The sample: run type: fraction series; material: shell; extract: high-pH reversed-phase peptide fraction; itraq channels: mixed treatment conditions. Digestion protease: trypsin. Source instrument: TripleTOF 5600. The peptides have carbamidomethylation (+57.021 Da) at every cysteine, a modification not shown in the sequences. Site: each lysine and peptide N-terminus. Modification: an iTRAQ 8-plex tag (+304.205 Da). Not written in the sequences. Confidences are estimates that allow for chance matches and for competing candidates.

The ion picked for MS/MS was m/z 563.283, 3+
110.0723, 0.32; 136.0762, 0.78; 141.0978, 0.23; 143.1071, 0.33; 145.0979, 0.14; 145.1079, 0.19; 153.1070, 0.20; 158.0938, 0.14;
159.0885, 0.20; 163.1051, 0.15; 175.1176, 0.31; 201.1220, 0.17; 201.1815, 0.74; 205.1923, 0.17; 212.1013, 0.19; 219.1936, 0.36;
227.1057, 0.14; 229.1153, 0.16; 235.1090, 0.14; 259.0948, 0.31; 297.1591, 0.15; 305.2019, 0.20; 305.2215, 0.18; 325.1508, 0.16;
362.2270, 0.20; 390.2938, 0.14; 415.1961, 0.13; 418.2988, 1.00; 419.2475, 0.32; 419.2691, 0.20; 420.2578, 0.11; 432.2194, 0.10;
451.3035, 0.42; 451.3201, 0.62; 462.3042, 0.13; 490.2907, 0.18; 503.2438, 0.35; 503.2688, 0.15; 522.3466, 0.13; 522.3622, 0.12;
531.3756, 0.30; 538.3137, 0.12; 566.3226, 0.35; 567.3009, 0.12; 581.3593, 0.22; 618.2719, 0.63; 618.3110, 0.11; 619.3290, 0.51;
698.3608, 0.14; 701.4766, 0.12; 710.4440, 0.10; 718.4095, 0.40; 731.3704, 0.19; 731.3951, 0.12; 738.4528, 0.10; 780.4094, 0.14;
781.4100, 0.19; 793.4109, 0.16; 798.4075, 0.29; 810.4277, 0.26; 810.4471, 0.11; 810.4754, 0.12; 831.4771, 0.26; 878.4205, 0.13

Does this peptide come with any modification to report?
Modifications to report: none.

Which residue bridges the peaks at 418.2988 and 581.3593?
Subtraction gives 163.0605, which matches the residue mass of tyrosine (Y) (163.0633).

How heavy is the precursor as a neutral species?
Taking the proton mass 1.00728 off the m/z and then multiplying by 3 gives 1686.827 Da.

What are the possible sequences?
IYNDFIDAQER (secure, 99%)

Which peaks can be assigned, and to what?
136.08: imm Y, 158.09: y1-NH3, 175.12: y1, 390.29: a1, 415.20: y3-NH3, 418.30: b1, 432.22: y3, 503.27: y4, 581.36: b2, 618.27: y5, 731.37: y6, 793.41: b4-NH3, 810.43: b4, 878.42: y7

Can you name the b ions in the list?
b1, b2 and b4.